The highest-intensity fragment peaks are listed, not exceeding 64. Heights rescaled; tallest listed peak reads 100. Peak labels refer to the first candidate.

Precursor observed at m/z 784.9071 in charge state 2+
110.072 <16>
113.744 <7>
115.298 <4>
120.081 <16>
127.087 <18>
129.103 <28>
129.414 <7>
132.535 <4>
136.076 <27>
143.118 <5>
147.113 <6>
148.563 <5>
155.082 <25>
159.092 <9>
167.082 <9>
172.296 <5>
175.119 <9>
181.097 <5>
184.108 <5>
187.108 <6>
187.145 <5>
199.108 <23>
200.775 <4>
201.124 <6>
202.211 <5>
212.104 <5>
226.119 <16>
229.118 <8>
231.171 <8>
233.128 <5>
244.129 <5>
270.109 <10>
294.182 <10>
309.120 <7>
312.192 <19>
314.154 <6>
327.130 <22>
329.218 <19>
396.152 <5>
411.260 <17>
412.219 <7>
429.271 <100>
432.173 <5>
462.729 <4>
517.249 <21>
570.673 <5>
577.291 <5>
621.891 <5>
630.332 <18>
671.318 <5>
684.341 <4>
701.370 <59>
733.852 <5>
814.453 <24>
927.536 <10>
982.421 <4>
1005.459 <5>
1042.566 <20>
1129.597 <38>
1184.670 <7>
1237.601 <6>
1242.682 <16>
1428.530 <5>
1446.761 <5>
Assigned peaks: 175.119 (y(1) +R), 517.249 (y(4) +NNN), 630.332 (y(5) +I), 701.370 (y(6) +A), 814.453 (y(7) +I), 927.536 (y(8) +L), 1042.566 (y(9) +D), 1129.597 (y(10) +S), 1242.682 (y(11) +L), 155.082 (b(2) +GP), 212.104 (b(3) +G), 327.130 (b(4) +D), 684.341 (y(6)-17), 309.120 (b(4)-18), 127.087 (a(2)), 184.108 (a(3)), 270.109 (internal PGD)
Likeliest peptide: GPGDLSDLIAINNNR - near certain, 99%
Mods: none | Molecular formula: C65H109N21O24 | Theoretical neutral mass: 1567.7954 Da | Precursor mass error: +2.7 ppm | Matched intensity: 39% | Bond coverage: 11 of 14 | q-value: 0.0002 | Precursor neutral mass: 1567.800 Da | Order not fixed by the main ion series: G1-P2

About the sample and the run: Enzyme: trypsin. Acquisition instrument: Q Exactive.